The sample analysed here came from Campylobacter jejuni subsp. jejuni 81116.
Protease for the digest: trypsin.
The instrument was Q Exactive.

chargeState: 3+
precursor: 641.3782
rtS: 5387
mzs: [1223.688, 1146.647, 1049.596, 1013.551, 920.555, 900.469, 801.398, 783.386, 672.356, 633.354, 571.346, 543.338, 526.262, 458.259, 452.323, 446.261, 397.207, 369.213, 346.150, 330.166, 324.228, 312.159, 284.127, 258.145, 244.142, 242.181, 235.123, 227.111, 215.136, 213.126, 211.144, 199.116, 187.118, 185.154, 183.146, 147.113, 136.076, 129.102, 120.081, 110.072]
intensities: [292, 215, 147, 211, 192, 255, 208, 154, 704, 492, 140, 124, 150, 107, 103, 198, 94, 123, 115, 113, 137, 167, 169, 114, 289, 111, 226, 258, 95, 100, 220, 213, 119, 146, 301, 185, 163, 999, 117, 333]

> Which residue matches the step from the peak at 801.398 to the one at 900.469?
Gap 99.071: valine (V), residue mass 99.068.

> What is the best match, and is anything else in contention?
KDTIIKPLLVEPEGLEK, high, 99%

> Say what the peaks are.
147.113: y1, 446.261: y4, 672.356: y6, 801.398: y7, 900.469: y8, 1013.551: y9, 1223.688: y11, 458.259: b4, 571.346: b5, 129.102: y1-H2O, 258.145: y2-H2O, 783.386: y7-H2O, 284.127: PEG internal, 324.228: PLL internal, 330.166: DTI internal, 397.207: PEGL internal, 452.323: IIKP internal

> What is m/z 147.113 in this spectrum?
The peak at m/z 147.113 is the ion y1, which here means the last residue (K), charge 1+.

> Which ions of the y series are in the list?
y1, y4, y6, y7, y8, y9 and y11.

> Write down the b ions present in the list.
b4 and b5.